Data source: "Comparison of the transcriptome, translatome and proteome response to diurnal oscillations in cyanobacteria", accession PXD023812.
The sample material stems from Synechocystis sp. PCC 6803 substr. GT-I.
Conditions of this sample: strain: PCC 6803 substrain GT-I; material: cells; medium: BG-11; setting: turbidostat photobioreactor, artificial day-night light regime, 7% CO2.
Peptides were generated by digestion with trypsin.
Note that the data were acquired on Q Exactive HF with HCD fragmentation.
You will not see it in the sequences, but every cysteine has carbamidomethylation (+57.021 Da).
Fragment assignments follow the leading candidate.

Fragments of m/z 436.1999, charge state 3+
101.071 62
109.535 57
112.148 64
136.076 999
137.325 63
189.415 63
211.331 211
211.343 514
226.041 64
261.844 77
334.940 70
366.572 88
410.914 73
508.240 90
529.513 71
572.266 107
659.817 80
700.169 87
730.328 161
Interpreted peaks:
730.328,y7
508.240,y10++ +DAV
572.266,y12++ +GA
136.076,Imm-Y
Suggested sequence: YGADAVAHGCTGK (prob. 0.90)
Molecular formula: C54H83N17O19S
Bonds covered: 3 of 12
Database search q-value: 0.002
Precursor neutral mass: 1305.578 Da